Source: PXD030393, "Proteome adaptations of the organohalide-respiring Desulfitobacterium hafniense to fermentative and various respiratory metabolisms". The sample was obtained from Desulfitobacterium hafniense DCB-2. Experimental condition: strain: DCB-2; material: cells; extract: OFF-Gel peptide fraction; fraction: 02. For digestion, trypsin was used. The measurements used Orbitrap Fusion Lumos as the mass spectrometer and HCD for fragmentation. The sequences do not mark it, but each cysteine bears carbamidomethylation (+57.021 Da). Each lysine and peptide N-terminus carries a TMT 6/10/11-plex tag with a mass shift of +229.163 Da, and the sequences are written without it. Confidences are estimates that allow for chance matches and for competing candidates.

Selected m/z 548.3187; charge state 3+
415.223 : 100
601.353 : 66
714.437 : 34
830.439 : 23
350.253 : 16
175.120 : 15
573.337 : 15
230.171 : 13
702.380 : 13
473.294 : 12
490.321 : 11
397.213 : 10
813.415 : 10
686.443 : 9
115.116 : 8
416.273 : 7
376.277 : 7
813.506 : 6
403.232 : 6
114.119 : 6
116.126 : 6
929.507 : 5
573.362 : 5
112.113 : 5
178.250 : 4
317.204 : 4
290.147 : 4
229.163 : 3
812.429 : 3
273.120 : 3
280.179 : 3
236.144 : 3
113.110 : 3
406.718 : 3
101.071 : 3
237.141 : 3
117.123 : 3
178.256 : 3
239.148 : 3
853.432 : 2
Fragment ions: 101.071 (imm. Q); 175.120 (y1); 230.171 (tag ion); 273.120 (y2-NH3); 290.147 (y2); 317.204 (b1); 403.232 (y3); 406.718 (y7-H2O 2+); 416.273 (b2); 473.294 (b3); 573.337 (y5); 573.362 (a4); 601.353 (b4); 686.443 (a5); 702.380 (y6); 714.437 (b5); 812.429 (y7-H2O); 813.415 (y7-NH3); 813.506 (b6); 830.439 (y7); 929.507 (y8)
Possible identities:
* SVGQLVQEGLLDR, almost certain, 99%
Theoretical neutral mass: 1641.9253 Da
Precursor mass error: +5.5 ppm
Matched intensity: 57%
From protein: Transcriptional regulator, GntR family (Dhaf_2626, B8FVE3)
Residues: 54-66
Observed mass: 1641.934 Da